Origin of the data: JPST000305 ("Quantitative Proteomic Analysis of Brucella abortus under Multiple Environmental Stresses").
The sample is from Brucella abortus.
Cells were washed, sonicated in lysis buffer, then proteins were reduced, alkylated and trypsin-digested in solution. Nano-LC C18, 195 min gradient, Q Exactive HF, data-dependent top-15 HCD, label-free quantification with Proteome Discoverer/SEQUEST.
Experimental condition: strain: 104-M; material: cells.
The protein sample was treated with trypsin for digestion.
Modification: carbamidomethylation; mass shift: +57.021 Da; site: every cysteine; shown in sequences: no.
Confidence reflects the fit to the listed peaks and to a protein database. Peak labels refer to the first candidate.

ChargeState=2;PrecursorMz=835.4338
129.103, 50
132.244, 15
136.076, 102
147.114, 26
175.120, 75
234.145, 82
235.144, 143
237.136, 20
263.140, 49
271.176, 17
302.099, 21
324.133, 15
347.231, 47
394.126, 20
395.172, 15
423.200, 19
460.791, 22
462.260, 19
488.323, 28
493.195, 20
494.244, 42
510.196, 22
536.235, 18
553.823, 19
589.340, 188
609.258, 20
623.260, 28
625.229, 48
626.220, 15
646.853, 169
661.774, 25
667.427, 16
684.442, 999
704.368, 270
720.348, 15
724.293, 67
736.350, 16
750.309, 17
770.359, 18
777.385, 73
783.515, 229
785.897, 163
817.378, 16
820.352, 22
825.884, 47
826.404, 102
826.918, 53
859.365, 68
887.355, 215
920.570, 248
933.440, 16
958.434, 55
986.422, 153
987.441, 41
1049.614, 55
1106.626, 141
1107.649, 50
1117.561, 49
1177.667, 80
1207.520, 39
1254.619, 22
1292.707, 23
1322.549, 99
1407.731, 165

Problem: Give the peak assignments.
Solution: 175.12 = y1, 488.32 = y4, 684.44 = y6, 783.52 = y7, 920.57 = y8, 460.79 = y8^2, 1049.61 = y9, 1106.63 = y10, 553.82 = y10^2, 1177.67 = y11, 589.34 = y11^2, 1292.71 = y12, 646.85 = y12^2, 1407.73 = y13, 704.37 = y13^2, 785.90 = y14^2, 263.14 = b2, 493.20 = b4, 887.36 = b8, 986.42 = b9, 271.18 = y2-NH3, 777.39 = y14-NH3^2, 235.14 = a2, 859.37 = a8, 958.43 = a9, 826.92 = precursor-NH3^2, 237.14 = internal HV, 302.10 = internal N(deam)DA, 324.13 = internal GEH, 394.13 = internal YN(deam)D, 395.17 = internal AGEH, 423.20 = internal GEHV, 136.08 = imm Y

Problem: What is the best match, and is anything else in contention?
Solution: VYN(deam)DAGEHVPVTVLR 99%